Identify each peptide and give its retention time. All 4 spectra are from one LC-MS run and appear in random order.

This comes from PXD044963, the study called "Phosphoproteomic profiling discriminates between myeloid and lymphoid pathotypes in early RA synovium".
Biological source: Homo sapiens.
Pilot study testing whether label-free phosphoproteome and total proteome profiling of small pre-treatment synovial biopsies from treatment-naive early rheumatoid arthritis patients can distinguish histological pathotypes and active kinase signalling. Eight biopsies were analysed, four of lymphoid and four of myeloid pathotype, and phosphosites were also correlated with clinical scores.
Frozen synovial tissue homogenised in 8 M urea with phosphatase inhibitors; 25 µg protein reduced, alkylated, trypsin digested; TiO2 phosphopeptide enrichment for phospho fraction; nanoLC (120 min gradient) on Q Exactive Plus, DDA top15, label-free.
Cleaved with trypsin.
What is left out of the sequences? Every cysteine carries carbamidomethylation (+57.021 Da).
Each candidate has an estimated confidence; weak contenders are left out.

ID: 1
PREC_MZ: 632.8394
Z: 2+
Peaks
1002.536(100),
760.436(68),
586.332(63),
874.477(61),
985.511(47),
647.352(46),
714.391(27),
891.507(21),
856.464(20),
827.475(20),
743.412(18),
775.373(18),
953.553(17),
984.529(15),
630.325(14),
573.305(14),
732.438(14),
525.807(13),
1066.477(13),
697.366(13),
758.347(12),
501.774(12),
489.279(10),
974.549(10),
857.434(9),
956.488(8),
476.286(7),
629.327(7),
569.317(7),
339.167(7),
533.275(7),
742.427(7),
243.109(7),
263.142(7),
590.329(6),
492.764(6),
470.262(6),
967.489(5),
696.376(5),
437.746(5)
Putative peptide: KVTFNGLNQMI - 0.99
Identified fragments: {"243.109": "internal-NQ", "263.142": "y2", "437.746": "b8++", "476.286": "b4", "492.764": "b9-H2O++", "501.774": "b9++", "573.305": "b5-NH3", "590.329": "b5", "630.325": "b6-NH3", "647.352": "b6", "732.438": "a7", "742.427": "b7-H2O", "743.412": "b7-NH3", "760.436": "b7", "856.464": "b8-H2O", "874.477": "b8", "984.529": "b9-H2O", "985.511": "b9-NH3", "1002.536": "b9"}
Retention time: 89.6 min

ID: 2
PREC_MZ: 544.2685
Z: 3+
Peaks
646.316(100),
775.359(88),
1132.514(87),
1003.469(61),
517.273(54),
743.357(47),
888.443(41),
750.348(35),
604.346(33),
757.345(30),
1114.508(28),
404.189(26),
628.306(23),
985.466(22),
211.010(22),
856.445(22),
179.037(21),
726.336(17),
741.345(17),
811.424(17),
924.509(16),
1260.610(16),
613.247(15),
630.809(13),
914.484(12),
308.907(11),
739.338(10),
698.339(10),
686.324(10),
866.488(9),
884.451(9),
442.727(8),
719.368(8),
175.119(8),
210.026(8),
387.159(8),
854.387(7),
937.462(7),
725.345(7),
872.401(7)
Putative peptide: LQEKEDLQ[Deamidated]ELNDR - 0.99
Identified fragments: {"175.119": "y1", "387.159": "y3-NH3", "404.189": "y3", "517.273": "y4", "628.306": "y5-H2O", "630.809": "y10++", "646.316": "y5", "686.324": "y11-H2O++", "725.345": "b6-H2O", "726.336": "b6-NH3", "743.357": "b6", "750.348": "y12-H2O++", "757.345": "y6-H2O", "775.359": "y6", "856.445": "b7", "888.443": "y7", "1003.469": "y8", "1132.514": "y9", "1260.610": "y10"}
Retention time: 55.1 min

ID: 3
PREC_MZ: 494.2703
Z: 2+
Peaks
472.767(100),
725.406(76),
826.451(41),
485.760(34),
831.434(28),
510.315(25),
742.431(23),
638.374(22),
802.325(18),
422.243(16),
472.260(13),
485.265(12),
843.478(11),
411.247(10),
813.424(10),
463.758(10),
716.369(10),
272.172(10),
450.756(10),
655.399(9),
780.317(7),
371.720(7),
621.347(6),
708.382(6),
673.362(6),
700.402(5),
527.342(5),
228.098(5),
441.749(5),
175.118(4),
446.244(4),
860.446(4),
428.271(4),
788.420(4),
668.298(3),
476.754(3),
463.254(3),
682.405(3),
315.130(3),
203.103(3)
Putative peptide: [Carbamyl]-TTSQVRPR - 0.90
Identified fragments: {"175.118": "y1", "228.098": "b2-H2O", "272.172": "y2", "315.130": "b3-H2O", "371.720": "y6++", "411.247": "y3-NH3", "422.243": "y7++", "428.271": "y3", "485.265": "prec-H2O++", "485.760": "prec-NH3++", "510.315": "y4-NH3", "527.342": "y4", "638.374": "y5-NH3", "655.399": "y5", "716.369": "b6", "725.406": "y6-NH3", "742.431": "y6", "813.424": "b7", "826.451": "y7-NH3", "843.478": "y7"}
Retention time: 26.7 min

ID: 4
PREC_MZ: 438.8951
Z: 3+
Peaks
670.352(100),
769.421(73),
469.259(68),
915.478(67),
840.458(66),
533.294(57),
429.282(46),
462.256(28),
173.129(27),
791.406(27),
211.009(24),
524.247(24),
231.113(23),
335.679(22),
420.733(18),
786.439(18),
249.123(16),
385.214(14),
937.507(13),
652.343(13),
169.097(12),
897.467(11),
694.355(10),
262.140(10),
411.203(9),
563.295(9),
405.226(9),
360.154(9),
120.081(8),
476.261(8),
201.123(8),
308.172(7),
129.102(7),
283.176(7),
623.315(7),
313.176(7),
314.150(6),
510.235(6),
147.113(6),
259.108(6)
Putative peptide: EFTPAVHASLDK - 0.99
Identified fragments: {"120.081": "imm(F)", "129.102": "y1-H2O", "147.113": "y1", "169.097": "internal-PA", "173.129": "internal-SL-CO", "201.123": "internal-SL", "249.123": "a2", "259.108": "b2-H2O", "262.140": "y2", "308.172": "internal-AVH", "313.176": "y9+++", "335.679": "y6++", "360.154": "b3-H2O", "385.214": "y7++", "405.226": "internal-PAVH", "420.733": "y8++", "462.256": "y4", "469.259": "y9++", "476.261": "internal-PAVHA", "533.294": "y5", "563.295": "internal-PAVHAS", "652.343": "y6-H2O", "670.352": "y6", "769.421": "y7", "840.458": "y8", "937.507": "y9"}
Retention time: 57.5 min